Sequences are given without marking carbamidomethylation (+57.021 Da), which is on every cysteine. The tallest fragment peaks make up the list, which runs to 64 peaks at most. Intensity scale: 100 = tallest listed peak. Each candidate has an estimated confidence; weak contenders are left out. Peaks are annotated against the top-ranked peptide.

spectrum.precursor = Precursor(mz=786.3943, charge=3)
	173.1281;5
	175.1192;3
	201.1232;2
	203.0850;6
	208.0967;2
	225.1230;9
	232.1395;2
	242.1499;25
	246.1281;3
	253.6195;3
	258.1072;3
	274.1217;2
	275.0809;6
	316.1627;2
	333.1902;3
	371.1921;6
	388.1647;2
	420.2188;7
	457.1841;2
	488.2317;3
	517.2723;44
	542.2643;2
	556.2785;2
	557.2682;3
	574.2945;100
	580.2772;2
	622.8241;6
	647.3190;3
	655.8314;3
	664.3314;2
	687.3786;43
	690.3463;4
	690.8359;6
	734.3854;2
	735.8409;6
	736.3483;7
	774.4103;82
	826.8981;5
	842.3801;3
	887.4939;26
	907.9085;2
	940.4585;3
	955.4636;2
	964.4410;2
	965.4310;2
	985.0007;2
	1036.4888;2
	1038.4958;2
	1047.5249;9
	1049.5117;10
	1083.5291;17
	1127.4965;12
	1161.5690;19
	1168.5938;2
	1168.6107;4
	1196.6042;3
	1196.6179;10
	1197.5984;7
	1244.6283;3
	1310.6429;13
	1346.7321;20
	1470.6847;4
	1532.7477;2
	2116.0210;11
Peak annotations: y1 +R = 175.1192, y2 +G = 232.1395, y3 +T = 333.1902, y4 +S = 420.2188, y5 +P = 517.2723, y6 +G = 574.2945, y7 +L = 687.3786, y8 +S = 774.4103, y9 +L = 887.4939, y10 +C = 1047.5249, y11 +N = 1161.5690, y15 = 1532.7477, y20 = 2116.0210, b2 +LQ = 242.1499, b3 +E = 371.1921, b10 = 1083.5291, b10^2+ = 542.2643, b11 +I = 1196.6042, b12 +N = 1310.6429, b12^2+ = 655.8314, b13 +C = 1470.6847, b13^2+ = 735.8409, y3-NH3 = 316.1627, y6-H2O = 556.2785, y6-NH3 = 557.2682, y20-H2O^2+ = 1049.5117, b2-NH3 = 225.1230, b12-NH3^2+ = 647.3190, b15-H2O^2+ = 826.8981, a11 = 1168.6107, internal LS-CO = 173.1281, internal LS = 201.1232, internal CL-CO = 246.1281, internal QE = 258.1072, internal CL = 274.1217, internal NC = 275.0809, internal INC = 388.1647, b13^2+ isotope = 736.3483
Likeliest peptide: LQEFVAHGSNINCLSLGPSTGR, probability 0.99
Mods: only the fixed ones | Precursor error: +0.7 ppm | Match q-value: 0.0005 | Source protein: Katanin p80 WD40 repeat-containing subunit B1 (KATNB1, A7SV12) | Protein positions: 11-32 | Observed mass: 2356.161 Da | Order not shown by the fragments: L1-Q2, F4-H7, G8-N10

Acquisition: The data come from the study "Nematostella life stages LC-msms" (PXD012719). Organism(s): Nematostella vectensis. The peptides result from digestion with trypsin. MS used: Q Exactive. Fragment m/z values are singly charged equivalents where a charge could be assigned, and as recorded otherwise.